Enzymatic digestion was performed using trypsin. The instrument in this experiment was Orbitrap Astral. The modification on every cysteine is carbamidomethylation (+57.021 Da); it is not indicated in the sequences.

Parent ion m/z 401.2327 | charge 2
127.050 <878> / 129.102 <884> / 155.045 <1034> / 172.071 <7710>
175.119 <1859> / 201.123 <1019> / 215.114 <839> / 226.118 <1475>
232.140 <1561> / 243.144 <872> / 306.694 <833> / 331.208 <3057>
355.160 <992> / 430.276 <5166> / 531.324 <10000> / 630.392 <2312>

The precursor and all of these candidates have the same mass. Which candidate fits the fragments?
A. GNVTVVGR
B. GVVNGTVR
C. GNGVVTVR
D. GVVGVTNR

Answer: A
b and y ions that find a matching peak: 7 for A, 1 for B, 3 for C and 1 for D.

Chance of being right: 0.99
Fragment matches:
| m/z | ion |
|---|---|
| 175.119 | y1 +R |
| 232.140 | y2 +G |
| 331.208 | y3 +V |
| 430.276 | y4 +V |
| 531.324 | y5 +T |
| 630.392 | y6 +V |
| 172.071 | b2 +GN |
| 215.114 | y2-NH3 |
| 306.694 | y6-H2O^2 |
| 155.045 | b2-NH3 |
| 355.160 | b4-NH3 |
| 243.144 | a3 |
| 201.123 | internal VT |